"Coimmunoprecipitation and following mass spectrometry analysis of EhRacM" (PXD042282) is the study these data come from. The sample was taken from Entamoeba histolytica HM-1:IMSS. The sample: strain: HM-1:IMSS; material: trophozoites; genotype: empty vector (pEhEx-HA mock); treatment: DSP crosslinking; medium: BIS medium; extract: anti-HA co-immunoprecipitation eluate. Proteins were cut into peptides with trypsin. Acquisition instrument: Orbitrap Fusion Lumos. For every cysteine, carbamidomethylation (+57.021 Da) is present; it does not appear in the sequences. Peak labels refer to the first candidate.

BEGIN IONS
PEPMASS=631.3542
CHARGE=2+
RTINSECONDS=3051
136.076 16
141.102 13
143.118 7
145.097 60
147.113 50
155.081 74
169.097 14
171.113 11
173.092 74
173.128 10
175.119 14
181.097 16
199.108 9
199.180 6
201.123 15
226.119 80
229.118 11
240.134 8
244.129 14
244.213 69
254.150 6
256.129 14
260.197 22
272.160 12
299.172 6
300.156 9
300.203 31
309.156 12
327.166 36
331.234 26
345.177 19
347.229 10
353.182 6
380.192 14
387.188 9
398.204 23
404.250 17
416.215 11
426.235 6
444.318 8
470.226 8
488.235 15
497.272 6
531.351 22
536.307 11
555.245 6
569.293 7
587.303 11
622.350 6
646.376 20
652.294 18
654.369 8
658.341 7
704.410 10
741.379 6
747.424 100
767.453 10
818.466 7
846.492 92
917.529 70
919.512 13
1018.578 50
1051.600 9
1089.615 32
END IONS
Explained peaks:
- 147.11: y1
- 260.20: y2
- 331.23: y3
- 444.32: y4
- 531.35: y5
- 646.38: y6
- 747.42: y7
- 846.49: y8
- 917.53: y9
- 1018.58: y10
- 1089.62: y11
- 173.09: b2
- 244.13: b3
- 345.18: b4
- 416.22: b5
- 536.31: y11-H2O++
- 155.08: b2-H2O
- 226.12: b3-H2O
- 327.17: b4-H2O
- 398.20: b5-H2O
- 497.27: b6-H2O
- 145.10: a2
- 622.35: precursor-H2O++
- 143.12: internal AV-CO
- 171.11: internal AV
- 173.13: internal VT-CO
- 201.12: internal VT
- 254.15: internal TAV-H2O
- 272.16: internal TAV
- 387.19: internal AVTD
Match: ATATAVTDSIAIK
Posterior probability: 99%
Mods: none; Molecular formula: C54H96N14O20; Error: +1.0 ppm; Intensity explained: 69%; Backbone bonds with an ion: 11 of 12; Protein: LIM zinc finger domain containing protein (EHI_096420, C4LWF5); Protein positions: 63-75; Order taken from the database: A1-T2